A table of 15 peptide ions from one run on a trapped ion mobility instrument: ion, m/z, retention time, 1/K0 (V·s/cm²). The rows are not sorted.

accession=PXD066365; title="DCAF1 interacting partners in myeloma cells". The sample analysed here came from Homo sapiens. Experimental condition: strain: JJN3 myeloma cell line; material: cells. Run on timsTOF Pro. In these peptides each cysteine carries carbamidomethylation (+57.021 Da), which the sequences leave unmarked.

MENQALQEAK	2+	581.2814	35.0	0.892
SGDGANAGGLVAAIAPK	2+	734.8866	73.7	0.985
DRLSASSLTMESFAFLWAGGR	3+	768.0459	110.8	1.002
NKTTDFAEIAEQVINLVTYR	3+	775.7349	116.1	0.985
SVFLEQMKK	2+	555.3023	46.4	0.867
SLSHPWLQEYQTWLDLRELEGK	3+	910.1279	101.6	1.092
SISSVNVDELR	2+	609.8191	62.7	0.894
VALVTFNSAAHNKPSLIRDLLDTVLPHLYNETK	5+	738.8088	108.8	0.980
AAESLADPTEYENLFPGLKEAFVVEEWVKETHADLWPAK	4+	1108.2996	115.3	1.078
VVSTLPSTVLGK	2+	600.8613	67.7	0.887
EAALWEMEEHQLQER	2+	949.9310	80.3	1.144
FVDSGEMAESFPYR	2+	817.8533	80.5	1.029
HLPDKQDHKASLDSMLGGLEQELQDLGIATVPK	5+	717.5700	110.1	0.947
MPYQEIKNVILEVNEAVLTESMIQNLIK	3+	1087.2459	118.7	1.286
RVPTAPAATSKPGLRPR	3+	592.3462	34.7	0.894